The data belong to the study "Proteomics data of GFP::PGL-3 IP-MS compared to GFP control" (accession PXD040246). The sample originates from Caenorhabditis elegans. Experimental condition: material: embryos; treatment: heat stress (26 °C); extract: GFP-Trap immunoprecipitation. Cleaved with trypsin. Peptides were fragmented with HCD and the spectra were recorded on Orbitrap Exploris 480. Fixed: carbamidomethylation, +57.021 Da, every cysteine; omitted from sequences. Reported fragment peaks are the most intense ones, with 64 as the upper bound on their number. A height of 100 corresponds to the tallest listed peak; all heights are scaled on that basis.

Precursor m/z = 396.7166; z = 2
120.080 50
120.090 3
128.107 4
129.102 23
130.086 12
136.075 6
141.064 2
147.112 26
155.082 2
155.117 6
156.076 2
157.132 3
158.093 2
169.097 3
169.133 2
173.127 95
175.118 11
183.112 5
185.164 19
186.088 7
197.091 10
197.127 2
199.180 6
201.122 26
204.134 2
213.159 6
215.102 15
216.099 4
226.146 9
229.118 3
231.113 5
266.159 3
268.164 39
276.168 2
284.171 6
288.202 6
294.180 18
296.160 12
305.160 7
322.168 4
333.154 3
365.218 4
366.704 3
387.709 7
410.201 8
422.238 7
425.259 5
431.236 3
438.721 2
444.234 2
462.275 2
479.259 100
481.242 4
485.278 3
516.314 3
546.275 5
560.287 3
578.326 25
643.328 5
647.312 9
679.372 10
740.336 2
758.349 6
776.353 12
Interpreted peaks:
y_1 +K: 147.112
y_2 +F: 294.180
y_3 +A: 365.218
y_4 +G: 422.238
y_5 +G: 479.259
y_6 +V: 578.326
y_7 +T: 679.372
b_2 +(ac)-AT: 215.102
y_1-H2O: 129.102
y_1-NH3: 130.086
y_2-H2O: 276.168
b_2-H2O: 197.091
b_3-H2O: 296.160
b_5-H2O: 410.201
b_6-H2O: 481.242
precursor-H2O++: 387.709
int. TV-CO: 173.127
int. TV-H2O: 183.112
int. GGA: 186.088
int. TV: 201.122
int. GGAF: 333.154
imm F: 120.080
Matches:
- (ac)-ATVGGAFK | 0.99
Modified residues: acetylation on the N-terminus
Calculated monoisotopic mass: 791.4178 Da
Precursor mass error: +1.1 ppm
Cleavages seen: 7 of 7
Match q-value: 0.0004
Protein's organism: Caenorhabditis elegans
Measured neutral mass: 791.419 Da